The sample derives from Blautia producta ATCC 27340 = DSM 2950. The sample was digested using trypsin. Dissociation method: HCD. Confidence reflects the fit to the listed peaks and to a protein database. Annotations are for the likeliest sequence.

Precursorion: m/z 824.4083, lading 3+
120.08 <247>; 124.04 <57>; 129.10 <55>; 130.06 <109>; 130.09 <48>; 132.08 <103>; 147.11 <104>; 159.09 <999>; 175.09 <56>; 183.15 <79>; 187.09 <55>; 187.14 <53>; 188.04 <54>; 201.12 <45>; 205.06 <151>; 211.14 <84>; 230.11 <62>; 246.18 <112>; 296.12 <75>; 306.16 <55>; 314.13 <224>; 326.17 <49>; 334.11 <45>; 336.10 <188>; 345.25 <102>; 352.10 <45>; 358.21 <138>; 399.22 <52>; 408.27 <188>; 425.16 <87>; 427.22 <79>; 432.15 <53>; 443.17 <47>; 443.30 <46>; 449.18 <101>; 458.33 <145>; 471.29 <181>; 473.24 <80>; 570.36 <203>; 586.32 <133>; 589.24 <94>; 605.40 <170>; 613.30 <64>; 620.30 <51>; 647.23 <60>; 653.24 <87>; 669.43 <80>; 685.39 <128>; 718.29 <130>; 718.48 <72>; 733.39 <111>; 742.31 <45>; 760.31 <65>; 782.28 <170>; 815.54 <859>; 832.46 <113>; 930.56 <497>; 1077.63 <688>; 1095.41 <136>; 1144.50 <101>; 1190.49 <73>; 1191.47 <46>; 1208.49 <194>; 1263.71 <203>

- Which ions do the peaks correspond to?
  120.08: imm F; 129.10: y1-H2O; 130.09: y1-NH3; 147.11: y1; 159.09: imm W; 183.15: internal-PL-CO; 205.06: b2; 211.14: internal-PL; 246.18: y2; 296.12: internal-PTD-H2O; 314.13: internal-PTD; 326.17: internal-DPL; 334.11: internal-GM(ox)E; 336.10: b3; 345.25: y3; 358.21: internal-PLF; 408.27: y7^2+; 427.22: internal-PTDL; 443.17: internal-EPTD; 449.18: b4; 458.33: y4; 471.29: internal-PLFL; 473.24: internal-FDPL; 570.36: internal-PLFLV; 589.24: b6-CH4SO; 605.40: y5; 613.30: internal-PTDLW; 653.24: b6; 669.43: internal-PLFLVV; 718.29: b7-CH4SO; 718.48: y6; 782.28: b7; 815.54: y7; 930.56: y8; 1077.63: y9; 1095.41: b10; 1144.50: b11-CH4SO; 1190.49: b11-H2O; 1208.49: b11; 1263.71: y10

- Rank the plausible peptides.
  * GM(ox)MLGM(ox)EPTDLWFDPLFLVVK 0.90

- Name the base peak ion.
  m/z 159.09: imm W, the immonium ion of tryptophan.